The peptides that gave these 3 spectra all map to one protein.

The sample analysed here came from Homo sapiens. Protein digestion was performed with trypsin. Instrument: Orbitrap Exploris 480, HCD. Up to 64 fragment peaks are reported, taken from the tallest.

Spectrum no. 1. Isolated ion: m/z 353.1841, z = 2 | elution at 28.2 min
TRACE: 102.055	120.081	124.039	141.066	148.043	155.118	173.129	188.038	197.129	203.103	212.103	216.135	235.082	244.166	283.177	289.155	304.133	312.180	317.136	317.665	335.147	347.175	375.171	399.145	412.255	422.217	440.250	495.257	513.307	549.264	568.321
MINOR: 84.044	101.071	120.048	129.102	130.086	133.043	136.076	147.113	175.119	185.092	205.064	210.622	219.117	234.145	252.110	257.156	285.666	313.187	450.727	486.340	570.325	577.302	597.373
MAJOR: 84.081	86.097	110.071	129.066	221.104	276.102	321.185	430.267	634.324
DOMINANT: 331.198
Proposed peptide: AGM(ox)VPSK (0.99)
Ion assignments:
* 84.081 = imm(K-NH3)
* 101.071 = a2
* 129.066 = b2
* 129.102 = y1-H2O
* 130.086 = y1-NH3
* 147.113 = y1
* 185.092 = internal PS
* 197.129 = internal VP
* 205.064 = internal GM(ox)
* 212.103 = b3-CH4SO
* 216.135 = y2-H2O
* 234.145 = y2
* 257.156 = y5-CH4SO²⁺
* 276.102 = b3
* 285.666 = y6-CH4SO²⁺
* 289.155 = y5²⁺
* 304.133 = internal GM(ox)V
* 313.187 = y3-H2O
* 317.665 = y6²⁺
* 321.185 = p-CH4SO²⁺
* 331.198 = y3
* 347.175 = a4
* 375.171 = b4
* 412.255 = y4-H2O
* 430.267 = y4
* 495.257 = b6-CH4SO
* 513.307 = y5-CH4SO
* 570.325 = y6-CH4SO
* 577.302 = y5
* 634.324 = y6

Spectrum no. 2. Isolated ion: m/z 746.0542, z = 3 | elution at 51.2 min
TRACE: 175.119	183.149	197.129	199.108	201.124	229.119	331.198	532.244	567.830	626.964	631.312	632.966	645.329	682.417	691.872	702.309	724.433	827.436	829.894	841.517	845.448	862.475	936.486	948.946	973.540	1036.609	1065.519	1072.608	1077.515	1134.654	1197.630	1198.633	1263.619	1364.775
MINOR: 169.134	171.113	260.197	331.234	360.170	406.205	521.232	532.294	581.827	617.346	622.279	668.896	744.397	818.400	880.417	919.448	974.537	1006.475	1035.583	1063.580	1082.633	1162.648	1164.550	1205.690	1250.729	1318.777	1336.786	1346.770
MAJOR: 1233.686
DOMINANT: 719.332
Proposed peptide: VPTSM(ox)VLTKVSASTVPTDGSSR (0.99)
Ion assignments:
* 169.134 = a2
* 171.113 = internal PT-CO
* 175.119 = y1
* 197.129 = b2
* 199.108 = internal PT
* 201.124 = internal TV
* 360.170 = y7²⁺
* 406.205 = y4
* 521.232 = y5
* 532.244 = b5
* 622.279 = y6
* 631.312 = b6
* 645.329 = internal PTSM(ox)VL
* 702.309 = y7-NH3
* 719.332 = y7
* 744.397 = b7
* 818.400 = y8
* 827.436 = b8-H2O
* 845.448 = b8
* 919.448 = y9
* 973.540 = b9
* 1006.475 = y10
* 1072.608 = b10
* 1077.515 = y11
* 1164.550 = y12
* 1263.619 = y13

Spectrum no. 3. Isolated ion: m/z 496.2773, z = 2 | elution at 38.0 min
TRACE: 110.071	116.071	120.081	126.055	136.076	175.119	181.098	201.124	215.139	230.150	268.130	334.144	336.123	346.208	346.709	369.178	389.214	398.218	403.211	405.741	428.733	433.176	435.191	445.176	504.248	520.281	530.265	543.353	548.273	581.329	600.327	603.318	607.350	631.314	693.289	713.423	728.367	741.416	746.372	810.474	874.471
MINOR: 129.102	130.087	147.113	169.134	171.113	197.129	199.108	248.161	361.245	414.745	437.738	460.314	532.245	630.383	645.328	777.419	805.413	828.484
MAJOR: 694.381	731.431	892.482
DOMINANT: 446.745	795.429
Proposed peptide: VPTSM(ox)VLTK (0.99)
Ion assignments:
* 129.102 = y1-H2O
* 130.087 = y1-NH3
* 147.113 = y1
* 169.134 = a2
* 171.113 = internal PT-CO
* 181.098 = internal PT-H2O
* 197.129 = b2
* 199.108 = internal PT
* 215.139 = internal LT
* 230.150 = y2-H2O
* 248.161 = y2
* 334.144 = internal SM(ox)V
* 336.123 = internal TSM(ox)
* 361.245 = y3
* 389.214 = y7-H2O²⁺
* 398.218 = y7²⁺
* 414.745 = y8-CH4SO²⁺
* 433.176 = internal PTSM(ox)
* 435.191 = internal TSM(ox)V
* 437.738 = y8-H2O²⁺
* 446.745 = y8²⁺
* 460.314 = y4
* 504.248 = a5
* 532.245 = b5
* 543.353 = y5-CH4SO
* 603.318 = a6
* 607.350 = y5
* 630.383 = y6-CH4SO
* 631.314 = b6
* 645.328 = internal PTSM(ox)VL
* 694.381 = y6
* 731.431 = y7-CH4SO
* 777.419 = y7-H2O
* 795.429 = y7
* 828.484 = y8-CH4SO
* 874.471 = y8-H2O
* 892.482 = y8

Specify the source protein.
Mitochondrial antiviral-signaling protein (MAVS, Q7Z434).

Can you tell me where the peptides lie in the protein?
AGMVPSK (356-362), VPTSMVLTK (363-371), VPTSMVLTKVSASTVPTDGSSR (363-384).

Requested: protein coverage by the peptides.
The protein has 540 residues and they cover 29 of them (5%).